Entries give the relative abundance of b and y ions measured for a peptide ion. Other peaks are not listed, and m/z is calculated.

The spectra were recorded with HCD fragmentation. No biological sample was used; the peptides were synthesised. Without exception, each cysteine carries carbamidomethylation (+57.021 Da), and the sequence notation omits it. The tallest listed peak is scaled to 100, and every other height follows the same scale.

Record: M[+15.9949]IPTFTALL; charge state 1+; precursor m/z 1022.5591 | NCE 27
[245.186,3] y2
[261.127,20] b2
[358.180,4] b3
[459.227,7] b4
[564.339,6] y5
[606.296,14] b5
[707.343,21] b6
[762.440,100] y7
[778.380,55] b7
[891.464,34] b8

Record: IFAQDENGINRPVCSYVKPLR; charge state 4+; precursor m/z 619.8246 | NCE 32
[175.119,11] y1
[257.179,1] y4++
[261.160,71] b2
[306.713,2] y5++
[332.197,10] b3
[385.256,25] y3
[388.245,3] y6++
[431.761,3] y7++
[460.255,1] b4
[496.942,2] y12+++
[511.776,9] y8++
[513.351,20] y4
[553.643,8] y14+++
[561.310,2] y9++
[575.282,2] b5
[591.658,12] y15+++
[609.837,8] y10++
[612.419,19] y5
[634.672,11] y16+++
[673.014,35] y17+++
[687.887,12] y11++
[698.014,1] b18+++
[715.701,30] y18+++
[727.873,2] b13++
[739.380,57] y19+++
[744.909,50] y12++
[775.482,7] y6
[788.402,13] y20+++
[801.451,15] y13++
[829.962,58] y14++
[862.515,10] y7
[875.389,1] b8
[886.983,55] y15++
[951.504,37] y16++
[982.470,1] b17++
[1009.018,100] y17++
[1022.545,9] y8
[1073.047,10] y18++
[1108.566,4] y19++
[1218.666,5] y10

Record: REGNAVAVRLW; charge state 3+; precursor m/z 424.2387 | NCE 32
[205.097,3] y1
[229.111,1] b4++
[264.630,1] b5++
[286.151,2] b2
[318.181,3] y2
[343.172,3] b3
[457.215,42] b4
[474.282,9] y3
[477.267,2] b9++
[528.253,75] b5
[573.351,22] y4
[627.321,7] b6
[644.388,100] y5
[698.358,2] b7
[743.456,7] y6

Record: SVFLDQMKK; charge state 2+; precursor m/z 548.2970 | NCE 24
[147.113,13] y1
[187.108,32] b2
[275.208,2] y2
[334.176,18] b3
[406.248,1] y3
[447.260,3] b4
[455.247,100] y7++
[504.781,2] y8++
[534.307,9] y4
[562.287,5] b5
[649.334,24] y5
[690.346,2] b6
[762.418,31] y6
[821.386,2] b7
[909.486,95] y7
[949.481,4] b8

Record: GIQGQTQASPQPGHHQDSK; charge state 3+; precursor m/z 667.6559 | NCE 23
[171.113,17] b2
[234.145,8] y2
[299.171,23] b3
[356.193,5] b4
[453.215,8] y8++
[484.251,7] b5
[565.771,12] y10++
[585.299,4] b6
[609.286,13] y11++
[614.289,1] y5
[644.805,12] y12++
[708.834,11] y13++
[713.358,2] b7
[759.358,37] y14++
[784.395,3] b8
[823.388,11] y15++
[851.898,100] y16++
[871.427,2] b9
[884.411,11] b17++
[905.422,5] y8
[915.927,37] y17++
[1096.538,2] b11
[1130.534,1] y10

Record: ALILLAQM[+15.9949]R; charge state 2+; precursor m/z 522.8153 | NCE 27
[175.119,4] y1
[185.128,51] b2
[298.213,76] b3
[317.671,5] y5++
[322.154,6] y2
[374.213,10] y6++
[411.297,39] b4
[430.755,20] y7++
[450.213,19] y3
[487.297,2] y8++
[521.250,79] y4
[524.381,9] b5
[595.418,2] b6
[634.334,100] y5
[747.418,90] y6
[860.502,32] y7

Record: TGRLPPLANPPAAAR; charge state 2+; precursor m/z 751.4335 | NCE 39
[159.076,15] b2
[175.119,63] y1
[246.156,6] y2
[315.178,100] b3
[368.229,7] b7++
[403.748,7] b8++
[428.262,20] b4
[485.283,8] y5
[489.280,4] y10++
[537.806,41] y11++
[582.336,54] y6
[672.399,4] y13++
[696.379,16] y7
[735.451,8] b7
[767.416,23] y8
[806.488,14] b8
[880.500,8] y9
[920.531,54] b9
[977.553,38] y10
[1074.605,97] y11
[1187.690,27] y12

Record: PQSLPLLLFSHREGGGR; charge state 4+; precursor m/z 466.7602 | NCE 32
[175.119,5] y1
[226.119,9] b2
[285.811,2] y8+++
[313.151,6] b3
[316.167,2] y6++
[334.834,2] y9+++
[346.183,4] y4
[372.528,5] y10+++
[384.697,6] y7++
[410.223,3] y11+++
[426.235,33] b4
[428.213,29] y8++
[475.226,3] y5
[480.269,5] y13+++
[501.747,100] y9++
[523.287,11] b5
[558.289,93] y10++
[614.831,48] y11++
[636.372,21] b6
[671.373,7] y12++
[719.899,9] y13++
[749.456,6] b7

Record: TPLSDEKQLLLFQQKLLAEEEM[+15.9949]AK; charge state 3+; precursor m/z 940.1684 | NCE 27
[147.113,24] y1
[199.108,35] b2
[218.150,20] y2
[312.192,32] b3
[365.185,22] y3
[399.224,15] b4
[494.228,22] y4
[514.251,27] b5
[563.311,13] b10++
[589.310,22] y10++
[619.853,15] b11++
[623.271,21] y5
[643.293,22] b6
[653.340,9] y11++
[693.387,11] b12++
[717.369,21] y12++
[752.313,41] y6
[757.417,17] b13++
[771.388,23] b7
[790.903,43] y13++
[821.446,26] b14++
[823.350,95] y7
[847.445,29] y14++
[885.493,66] b15++
[899.447,14] b8
[903.987,19] y15++
[936.434,100] y8
[942.035,73] b16++
[960.529,24] y16++
[998.578,55] b17++
[1012.531,25] b9
[1024.558,22] y17++
[1034.096,27] b18++
[1049.518,91] y9
[1088.606,23] y18++
[1098.617,15] b19++
[1125.615,39] b10
[1153.127,22] y19++
[1163.139,8] b20++
[1177.613,35] y10
[1210.641,20] y20++
[1227.660,14] b21++
[1238.699,38] b11
[1254.157,48] y21++
[1305.672,23] y11
[1310.699,34] y22++
[1336.696,5] b23++
[1385.767,21] b12
[1433.730,12] y12
[1513.826,9] b13
[1580.799,11] y13
[1641.885,6] b14

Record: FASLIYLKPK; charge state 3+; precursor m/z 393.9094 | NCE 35
[147.113,16] y1
[219.113,27] b2
[244.166,100] y2
[306.145,24] b3
[324.708,3] y5++
[372.261,38] y3
[381.250,6] y6++
[419.229,6] b4
[485.345,32] y4
[648.408,74] y5
[761.492,37] y6
[874.576,2] y7

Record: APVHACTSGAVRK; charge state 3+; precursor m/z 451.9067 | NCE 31
[147.113,6] y1
[169.097,22] b2
[237.163,4] y4++
[265.674,18] y5++
[268.166,3] b3
[303.214,5] y2
[309.190,16] y6++
[318.650,6] b6++
[359.714,6] y7++
[369.174,6] b7++
[402.282,12] y3
[405.224,14] b4
[439.729,6] y8++
[473.319,19] y4
[475.248,17] y9++
[476.262,9] b5
[530.341,100] y5
[543.777,90] y10++
[593.311,50] y11++
[604.304,5] b12++
[617.373,61] y6
[636.292,11] b6
[641.838,45] y12++
[718.421,23] y7
[737.340,10] b7
[878.451,16] y8
[881.393,5] b9
[949.488,26] y9

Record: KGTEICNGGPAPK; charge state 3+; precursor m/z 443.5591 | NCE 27
[147.113,9] y1
[186.124,4] b2
[206.631,18] y4++
[235.142,5] y5++
[244.166,84] y2
[263.653,2] y6++
[265.153,3] b5++
[287.171,4] b3
[315.203,9] y3
[320.674,2] y7++
[345.168,4] b6++
[400.690,12] y8++
[402.189,3] b7++
[412.255,46] y4
[416.214,84] b4
[430.700,17] b8++
[459.211,1] b9++
[469.277,30] y5
[526.298,70] y6
[529.298,100] b5
[640.341,83] y7
[689.329,25] b6
[800.372,16] y8
[803.372,3] b7
[860.393,1] b8
[917.415,7] b9

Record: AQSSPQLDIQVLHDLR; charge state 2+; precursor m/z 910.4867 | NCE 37
[175.119,25] y1
[200.103,49] b2
[287.135,10] b3
[288.203,100] y2
[374.167,3] b4
[403.230,14] y3
[540.289,27] y4
[653.373,32] y5
[723.907,6] y12++
[752.441,21] y6
[880.500,30] y7
[993.584,48] y8
[1108.611,39] y9
[1221.695,33] y10
[1349.754,9] y11
[1446.806,35] y12
[1533.838,4] y13
[1620.870,6] y14